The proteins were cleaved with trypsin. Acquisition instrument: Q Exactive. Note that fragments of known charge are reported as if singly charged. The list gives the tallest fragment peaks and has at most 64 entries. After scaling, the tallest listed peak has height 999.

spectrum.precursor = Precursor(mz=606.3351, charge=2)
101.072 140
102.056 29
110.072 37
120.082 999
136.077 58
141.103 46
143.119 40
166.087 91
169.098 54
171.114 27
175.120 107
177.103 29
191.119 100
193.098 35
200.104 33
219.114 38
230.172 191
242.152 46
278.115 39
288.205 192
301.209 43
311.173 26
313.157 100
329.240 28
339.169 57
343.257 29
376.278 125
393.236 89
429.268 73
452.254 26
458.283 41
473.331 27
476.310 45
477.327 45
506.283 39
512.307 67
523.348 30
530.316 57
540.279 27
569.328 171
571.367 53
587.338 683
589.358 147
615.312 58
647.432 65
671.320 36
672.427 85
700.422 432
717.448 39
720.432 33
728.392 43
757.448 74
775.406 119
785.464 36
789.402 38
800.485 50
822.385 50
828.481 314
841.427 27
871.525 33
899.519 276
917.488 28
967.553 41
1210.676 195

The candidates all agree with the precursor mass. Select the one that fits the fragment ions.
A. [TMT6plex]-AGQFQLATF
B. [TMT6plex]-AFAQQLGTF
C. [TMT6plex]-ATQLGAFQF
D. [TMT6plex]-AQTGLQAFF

Answer: D
The number of matched b and y ions is 2 for A, 2 for B, 4 for C and 9 for D.

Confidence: 0.99
Labelled peaks: imm(Q) = 101.072, imm(F) = 120.082, internal GL-28 = 143.119, y1 = 166.087, internal GL = 171.114, internal AF-28 = 191.119, internal QA = 200.104, internal AF = 219.114, tag ion = 230.172, internal LQ = 242.152, b1 = 301.209, y2 = 313.157, b2 = 429.268, b3-18 = 512.307, b3 = 530.316, b4-18 = 569.328, b4 = 587.338, a5 = 672.427, b5 = 700.422, a6 = 800.485, b6 = 828.481, a7 = 871.525, b7 = 899.519